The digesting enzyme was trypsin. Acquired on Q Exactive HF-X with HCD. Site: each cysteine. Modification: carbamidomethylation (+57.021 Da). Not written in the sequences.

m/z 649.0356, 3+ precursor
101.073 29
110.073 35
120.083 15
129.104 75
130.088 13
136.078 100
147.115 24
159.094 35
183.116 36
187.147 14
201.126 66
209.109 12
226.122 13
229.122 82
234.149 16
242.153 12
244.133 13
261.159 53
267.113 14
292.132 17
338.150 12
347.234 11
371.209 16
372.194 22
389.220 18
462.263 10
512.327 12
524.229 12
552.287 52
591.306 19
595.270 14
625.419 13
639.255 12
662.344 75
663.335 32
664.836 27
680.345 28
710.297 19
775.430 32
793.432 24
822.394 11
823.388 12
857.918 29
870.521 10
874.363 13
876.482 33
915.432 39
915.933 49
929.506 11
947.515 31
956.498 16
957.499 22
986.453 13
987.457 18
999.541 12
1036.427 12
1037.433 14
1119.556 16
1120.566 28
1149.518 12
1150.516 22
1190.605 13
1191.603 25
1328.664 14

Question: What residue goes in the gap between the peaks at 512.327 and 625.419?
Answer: Peak-to-peak difference 113.092; matches leucine or isoleucine (L/I), residue mass 113.084.

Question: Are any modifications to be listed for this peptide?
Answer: None.

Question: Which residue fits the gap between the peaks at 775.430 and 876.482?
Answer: The gap equals 101.052 and corresponds to threonine (T), which has a residue mass of 101.048.

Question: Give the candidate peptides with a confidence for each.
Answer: {"KVGVQIGSTQATLAEDLSK": "near certain"}

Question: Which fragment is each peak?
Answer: y6 at 662.344; y1-18 at 129.104; y8 at 876.482; y7 at 775.430; y9 at 947.515; imm Q at 101.073; y1 at 147.115; y5 at 591.306; y2 at 234.149; b6 at 625.419; y1-17 at 130.088; b5 at 512.327; y3 at 347.234; y9-18 at 929.506; y4 at 462.263; b9 at 870.521

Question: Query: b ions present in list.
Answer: b5, b6 and b9.

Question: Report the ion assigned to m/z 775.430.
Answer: The signal at m/z 775.430 corresponds to y7, namely the last 7 residues (LAEDLSK), charge 1+.